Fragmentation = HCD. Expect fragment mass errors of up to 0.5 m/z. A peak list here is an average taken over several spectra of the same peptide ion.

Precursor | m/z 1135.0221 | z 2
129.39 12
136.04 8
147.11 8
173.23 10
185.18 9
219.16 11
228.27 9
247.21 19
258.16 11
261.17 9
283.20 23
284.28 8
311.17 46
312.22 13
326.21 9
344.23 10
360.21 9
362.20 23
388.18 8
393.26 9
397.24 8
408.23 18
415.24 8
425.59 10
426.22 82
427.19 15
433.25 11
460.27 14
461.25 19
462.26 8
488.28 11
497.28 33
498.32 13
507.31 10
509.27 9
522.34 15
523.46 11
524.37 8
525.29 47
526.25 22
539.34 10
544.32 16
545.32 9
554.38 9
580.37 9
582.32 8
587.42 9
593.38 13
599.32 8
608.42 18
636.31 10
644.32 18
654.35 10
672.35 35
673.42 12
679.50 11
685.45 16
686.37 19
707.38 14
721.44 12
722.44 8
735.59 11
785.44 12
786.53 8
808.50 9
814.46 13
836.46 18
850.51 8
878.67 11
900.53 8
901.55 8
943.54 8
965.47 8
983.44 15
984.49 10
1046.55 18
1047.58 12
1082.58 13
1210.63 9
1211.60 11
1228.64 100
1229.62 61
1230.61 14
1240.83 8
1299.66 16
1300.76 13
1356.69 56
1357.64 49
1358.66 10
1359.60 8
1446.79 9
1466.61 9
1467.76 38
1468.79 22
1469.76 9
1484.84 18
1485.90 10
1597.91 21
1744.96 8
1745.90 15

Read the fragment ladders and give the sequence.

Charge 2+ and m/z 1135.0221 put the neutral mass of the precursor at 2268.030 Da.

Here is the y series, read from the C-terminus and starting from water plus a proton (19.018):
y1 147.11: +128.09 = K/Q
y3 393.26: +246.15 = a mass that would fit D + M, or F + V, or M(+15.99) + V
y4 522.34: +129.08 = E
y5 685.45: +163.11 = Y
y6 814.46: +129.01 = E
y7 943.54: +129.08 = E
y 1228.64: +285.10 = a mass that would fit E + R, or V + W
y 1299.66: +71.02 = A
y 1356.69: +57.03 = G
y 1484.84: +128.15 = K/Q
y 1597.91: +113.07 = L/I
y 1744.96: +147.05 = F
What is left from the last y ion to MH+: 524.08 = a gap (residues unknown)

With a proton (1.007) as the starting point, the b ladder from the N-terminus reads:
b2 311.17: +310.16 = a mass that would fit F + Y, or M(+15.99) + Y
b3 426.22: +115.05 = D
b4 525.29: +99.07 = V
b5 672.35: +147.06 = F
b6 785.44: +113.09 = L/I

Partial sequence: (310.16 Da)DVFL(K/Q)GA(285.10 Da)EEYE(246.15 Da)(K/Q). Leu and Ile weigh the same, so both are written L.

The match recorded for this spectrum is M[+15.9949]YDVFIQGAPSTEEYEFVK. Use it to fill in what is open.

310.16 = M[+15.9949]Y (calculated 310.099)
285.10 = PST (calculated 285.132)
246.15 = FV (calculated 246.137)
The whole peptide comes to 2268.030 Da, against 2268.030 measured.

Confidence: very strong
Peaks accounted for:
y1	147.11
y3	393.26
y4	522.34
y5	685.45
y6	814.46
y7	943.54
y10	1228.64
y11	1299.66
y12	1356.69
y13	1484.84
y14	1597.91
y15	1744.96
b2	311.17
b3	426.22
b4	525.29
b5	672.35
b6	785.44
y2-H2O	228.27
y10-H2O	1210.63
y10-NH3	1211.60
y13-NH3	1467.76
b3-H2O	408.23
b4-H2O	507.31
b5-H2O	654.35
a2	283.20
a4	497.28
a5	644.32
imm Y	136.04
b3 isotope	427.19
b4 isotope	526.25
b5 isotope	673.42
y10 isotope	1229.62
y11 isotope	1300.76
y12 isotope	1357.64
y13-NH3 isotope	1468.79
y13 isotope	1485.90